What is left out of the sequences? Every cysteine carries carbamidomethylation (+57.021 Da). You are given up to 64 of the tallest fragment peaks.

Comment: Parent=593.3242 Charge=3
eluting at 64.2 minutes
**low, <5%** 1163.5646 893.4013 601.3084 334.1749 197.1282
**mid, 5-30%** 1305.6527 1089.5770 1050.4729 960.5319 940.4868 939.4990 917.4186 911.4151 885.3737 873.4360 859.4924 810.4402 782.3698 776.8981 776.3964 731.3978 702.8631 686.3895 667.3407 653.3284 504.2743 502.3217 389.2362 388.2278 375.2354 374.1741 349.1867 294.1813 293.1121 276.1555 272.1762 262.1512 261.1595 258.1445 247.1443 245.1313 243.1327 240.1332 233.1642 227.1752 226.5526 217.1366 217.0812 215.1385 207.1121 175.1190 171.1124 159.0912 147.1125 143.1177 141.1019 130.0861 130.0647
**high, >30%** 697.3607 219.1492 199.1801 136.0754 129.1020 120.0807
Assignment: LIFVSEETKNDILEK
Certainty: confident
Chemical formula: C80H132N18O27
Matched intensity: 44%
Bonds covered: 11 of 14
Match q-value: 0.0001
Protein: Glycosyl transferase group 1 (Ferpe_1110, H9UCG9)
Residues whose order the peaks leave open: S5-E6, N10-D11
Fragment ions:
147.11	y(1)
276.16	y(2)
389.24	y(3)
502.32	y(4)
731.40	y(6)
859.49	y(7)
960.53	y(8)
1089.58	y(9)
1305.65	y(11)
653.33	y(11)++
702.86	y(12)++
776.40	y(13)++
227.18	b(2)
129.10	y(1)-H2O
130.09	y(1)-NH3
258.14	y(2)-H2O
199.18	a(2)
334.17	int(FVS)
120.08	Imm-F
776.90	y(13)++ isotope
Further peaks fit a co-eluting peptide: MLEIPPDVGGR (2+), giving y(1) 175.12, b(2) 245.13, b(3) 374.17, y(4) 388.23, y(7) 697.36, y(8) 810.44

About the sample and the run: The sample was taken from Fervidobacterium pennivorans DSM 9078. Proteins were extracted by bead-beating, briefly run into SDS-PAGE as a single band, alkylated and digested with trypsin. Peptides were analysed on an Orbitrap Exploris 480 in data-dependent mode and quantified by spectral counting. The sample: strain: DSM 9078; genome: CP003260. The sample was digested using trypsin. Run on Orbitrap Exploris 480.